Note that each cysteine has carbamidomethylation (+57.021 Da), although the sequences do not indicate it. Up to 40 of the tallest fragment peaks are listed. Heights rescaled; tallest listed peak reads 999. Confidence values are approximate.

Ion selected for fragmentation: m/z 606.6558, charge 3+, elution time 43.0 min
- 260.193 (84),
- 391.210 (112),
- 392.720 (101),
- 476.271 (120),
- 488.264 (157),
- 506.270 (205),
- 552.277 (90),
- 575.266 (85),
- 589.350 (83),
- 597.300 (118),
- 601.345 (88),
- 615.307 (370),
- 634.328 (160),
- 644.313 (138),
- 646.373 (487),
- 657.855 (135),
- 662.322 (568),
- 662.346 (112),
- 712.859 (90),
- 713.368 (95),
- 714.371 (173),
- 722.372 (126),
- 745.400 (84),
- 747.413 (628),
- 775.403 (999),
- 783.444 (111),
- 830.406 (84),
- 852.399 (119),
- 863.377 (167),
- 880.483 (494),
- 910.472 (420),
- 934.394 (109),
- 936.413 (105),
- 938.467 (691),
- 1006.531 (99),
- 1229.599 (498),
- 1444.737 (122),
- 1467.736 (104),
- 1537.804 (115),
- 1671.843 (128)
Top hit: ASRPYSIYPHGLTIDK (99%)
Theoretical neutral mass: 1816.9472 Da | Backbone bonds with an ion: 8 of 15 | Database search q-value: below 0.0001 | Measured neutral mass: 1816.946 Da | Residues whose order the peaks leave open: A1-S6, P9-H10, I14-D15
Fragment matches:
- 260.193 (84) unassigned,
- 391.210 (112) unassigned,
- 392.720 (101) unassigned,
- 476.271 (120) y4,
- 488.264 (157) unassigned,
- 506.270 (205) int. PHGLT,
- 552.277 (90) unassigned,
- 575.266 (85) unassigned,
- 589.350 (83) y5,
- 597.300 (118) unassigned,
- 601.345 (88) unassigned,
- 615.307 (370) b11^2,
- 634.328 (160) a6,
- 644.313 (138) b6-H2O,
- 646.373 (487) y6,
- 657.855 (135) unassigned,
- 662.322 (568) b6,
- 662.346 (112) unassigned,
- 712.859 (90) unassigned,
- 713.368 (95) b13-H2O^2,
- 714.371 (173) unassigned,
- 722.372 (126) b13^2,
- 745.400 (84) unassigned,
- 747.413 (628) a7,
- 775.403 (999) b7,
- 783.444 (111) unassigned,
- 830.406 (84) unassigned,
- 852.399 (119) unassigned,
- 863.377 (167) unassigned,
- 880.483 (494) y8,
- 910.472 (420) a8,
- 934.394 (109) unassigned,
- 936.413 (105) unassigned,
- 938.467 (691) b8,
- 1006.531 (99) unassigned,
- 1229.599 (498) b11,
- 1444.737 (122) unassigned,
- 1467.736 (104) unassigned,
- 1537.804 (115) unassigned,
- 1671.843 (128) b15

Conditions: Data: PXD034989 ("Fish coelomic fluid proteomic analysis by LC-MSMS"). Proteins were cut into peptides with trypsin. Analysis was carried out on timsTOF Pro.